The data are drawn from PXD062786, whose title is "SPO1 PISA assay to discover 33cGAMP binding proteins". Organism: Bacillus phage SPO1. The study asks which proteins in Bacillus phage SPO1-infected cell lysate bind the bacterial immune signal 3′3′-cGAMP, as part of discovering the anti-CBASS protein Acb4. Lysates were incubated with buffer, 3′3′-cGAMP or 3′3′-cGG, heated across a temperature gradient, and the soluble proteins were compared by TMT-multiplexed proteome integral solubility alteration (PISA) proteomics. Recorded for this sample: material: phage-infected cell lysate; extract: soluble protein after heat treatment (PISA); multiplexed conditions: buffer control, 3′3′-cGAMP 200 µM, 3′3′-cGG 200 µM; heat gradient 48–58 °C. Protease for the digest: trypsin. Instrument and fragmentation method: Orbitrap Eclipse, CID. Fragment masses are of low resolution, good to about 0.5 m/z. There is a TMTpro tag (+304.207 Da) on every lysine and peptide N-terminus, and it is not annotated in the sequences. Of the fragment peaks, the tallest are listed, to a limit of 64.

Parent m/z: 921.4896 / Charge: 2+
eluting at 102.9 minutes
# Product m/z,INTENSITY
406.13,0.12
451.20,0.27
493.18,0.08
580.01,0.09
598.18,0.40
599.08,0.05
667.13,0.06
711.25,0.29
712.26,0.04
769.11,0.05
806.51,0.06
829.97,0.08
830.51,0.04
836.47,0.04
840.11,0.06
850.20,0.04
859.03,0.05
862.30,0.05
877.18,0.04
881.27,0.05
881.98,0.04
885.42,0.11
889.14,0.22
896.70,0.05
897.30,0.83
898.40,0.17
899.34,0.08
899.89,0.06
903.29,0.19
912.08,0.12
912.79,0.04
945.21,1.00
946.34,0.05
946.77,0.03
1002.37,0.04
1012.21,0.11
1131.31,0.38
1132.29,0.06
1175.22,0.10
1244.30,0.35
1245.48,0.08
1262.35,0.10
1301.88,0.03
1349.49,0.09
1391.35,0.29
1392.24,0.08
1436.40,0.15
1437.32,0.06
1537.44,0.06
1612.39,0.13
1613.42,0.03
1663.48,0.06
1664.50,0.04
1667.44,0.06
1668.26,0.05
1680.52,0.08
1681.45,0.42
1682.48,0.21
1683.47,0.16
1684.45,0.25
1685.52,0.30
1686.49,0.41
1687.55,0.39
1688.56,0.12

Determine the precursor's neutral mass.
Result 1840.965 Da; calc: (m/z − 1.00728) × 2.

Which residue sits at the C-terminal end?
Lysine [K].

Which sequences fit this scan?
1) TSSSYDGEIFK (0.99)

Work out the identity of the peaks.
- y1 +K, 451.20
- y2 +F, 598.18
- y3 +I, 711.25
- y4 +E, 840.11
- y5 +G, 897.30
- y6 +D, 1012.21
- y7 +Y, 1175.22
- y8 +S, 1262.35
- y9 +S, 1349.49
- y10 +S, 1436.40
- b1 +T, 406.13
- b2 +S, 493.18
- b3 +S, 580.01
- b4 +S, 667.13
- b5 +Y, 829.97
- b6 +D, 945.21
- b7 +G, 1002.37
- b8 +E, 1131.31
- b9 +I, 1244.30
- b10 +F, 1391.35
- prec-H2O++, 912.08
- y2 isotope, 599.08
- y3 isotope, 712.26
- y5 isotope, 898.40
- b6 isotope, 946.34
- b8 isotope, 1132.29
- b9 isotope, 1245.48
- b10 isotope, 1392.24
- y10 isotope, 1437.32

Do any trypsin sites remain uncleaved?
No missed sites.

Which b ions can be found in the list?
b1, b2, b3, b4, b5, b6, b7, b8, b9 and b10.

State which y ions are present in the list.
y1, y2, y3, y4, y5, y6, y7, y8, y9 and y10.